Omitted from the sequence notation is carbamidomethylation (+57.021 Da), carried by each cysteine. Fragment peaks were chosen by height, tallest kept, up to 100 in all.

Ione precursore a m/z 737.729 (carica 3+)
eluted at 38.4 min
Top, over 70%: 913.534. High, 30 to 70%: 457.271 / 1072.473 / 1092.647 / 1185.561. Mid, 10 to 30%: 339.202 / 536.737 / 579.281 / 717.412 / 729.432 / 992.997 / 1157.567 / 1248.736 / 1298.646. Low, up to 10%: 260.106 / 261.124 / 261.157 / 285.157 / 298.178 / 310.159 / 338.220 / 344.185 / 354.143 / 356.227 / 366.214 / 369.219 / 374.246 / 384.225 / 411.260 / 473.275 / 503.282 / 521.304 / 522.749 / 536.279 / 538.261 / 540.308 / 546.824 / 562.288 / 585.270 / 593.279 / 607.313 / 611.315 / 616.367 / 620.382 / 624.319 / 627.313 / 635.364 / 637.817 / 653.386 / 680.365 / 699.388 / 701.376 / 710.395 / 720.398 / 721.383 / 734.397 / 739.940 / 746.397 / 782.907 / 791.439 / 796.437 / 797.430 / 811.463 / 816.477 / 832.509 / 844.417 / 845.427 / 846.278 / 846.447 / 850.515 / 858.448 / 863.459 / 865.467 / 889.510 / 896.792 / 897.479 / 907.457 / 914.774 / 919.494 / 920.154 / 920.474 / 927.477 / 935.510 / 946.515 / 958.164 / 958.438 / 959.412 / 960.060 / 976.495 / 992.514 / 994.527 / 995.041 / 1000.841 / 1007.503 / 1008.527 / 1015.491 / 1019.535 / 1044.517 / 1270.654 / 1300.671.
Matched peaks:
mz,ion
261.157,y3+
374.246,y4+
503.282,y5+
616.367,y6+
717.412,y7+
816.477,y8+
913.534,y9+
457.271,y9++
746.397,y14++
863.459,y16++
927.477,y17++
992.997,y18++
958.438,b8+
1072.473,b9+
1185.561,b10+
1298.646,b11+
356.227,y4-H2O+
1157.567,a10+
1270.654,a11+
260.106,internal MQ
298.178,internal PVT
411.260,internal IPVT
653.386,internal PVTLEL
Potential peptides:
- LIMQYASENLIPVTLELGGK, carrying a sodium ion in place of a proton (+21.982 Da) at an undetermined site	0.90
Neutral mass: 2210.165 Da

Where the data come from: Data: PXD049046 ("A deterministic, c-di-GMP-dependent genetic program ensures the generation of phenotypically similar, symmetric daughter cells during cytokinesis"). organism=Myxococcus xanthus. enzyme=trypsin. Tandem mass spectra were obtained on Orbitrap Exploris 480 by means of HCD fragmentation.